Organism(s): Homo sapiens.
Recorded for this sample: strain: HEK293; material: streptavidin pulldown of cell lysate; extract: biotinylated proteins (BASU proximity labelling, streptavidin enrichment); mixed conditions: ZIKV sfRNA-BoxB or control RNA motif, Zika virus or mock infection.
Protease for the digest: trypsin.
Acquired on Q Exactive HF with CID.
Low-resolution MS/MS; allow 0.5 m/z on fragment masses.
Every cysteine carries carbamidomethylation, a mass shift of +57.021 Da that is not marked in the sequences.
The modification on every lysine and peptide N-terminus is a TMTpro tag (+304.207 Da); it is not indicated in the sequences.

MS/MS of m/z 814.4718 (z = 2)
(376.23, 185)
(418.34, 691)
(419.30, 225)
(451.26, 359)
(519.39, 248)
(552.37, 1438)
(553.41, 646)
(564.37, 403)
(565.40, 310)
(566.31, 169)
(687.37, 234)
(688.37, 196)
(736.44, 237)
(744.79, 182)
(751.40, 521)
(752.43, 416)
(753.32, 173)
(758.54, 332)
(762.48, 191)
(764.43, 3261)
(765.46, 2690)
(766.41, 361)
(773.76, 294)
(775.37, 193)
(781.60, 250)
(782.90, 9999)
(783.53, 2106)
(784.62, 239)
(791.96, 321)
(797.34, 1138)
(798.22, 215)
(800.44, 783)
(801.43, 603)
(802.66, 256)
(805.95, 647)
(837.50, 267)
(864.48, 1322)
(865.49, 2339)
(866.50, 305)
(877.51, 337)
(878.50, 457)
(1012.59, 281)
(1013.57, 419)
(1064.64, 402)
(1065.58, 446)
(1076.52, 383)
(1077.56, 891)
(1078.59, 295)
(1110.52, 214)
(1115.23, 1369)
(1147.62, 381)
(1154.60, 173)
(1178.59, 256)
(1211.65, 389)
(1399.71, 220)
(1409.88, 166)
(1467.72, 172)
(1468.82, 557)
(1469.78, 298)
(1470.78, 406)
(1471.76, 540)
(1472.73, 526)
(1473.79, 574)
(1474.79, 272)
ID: LM(ox)WIPDTK - 99%
PTMs: oxidation on M2
Molecular formula: C63[13C]14H124N12[15N]4O19S
Monoisotopic mass: 1626.9300 Da
Mass error: -0.6 ppm
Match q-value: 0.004
Residues whose order the peaks leave open: M2-W3, P5-D6
Marked peaks: 451.26 (y1), 552.37 (y2), 764.43 (y4), 877.51 (y5), 418.34 (b1), 751.40 (b3), 864.48 (b4), 1076.52 (b6), 419.30 (b1 iso1), 553.41 (y2 iso1)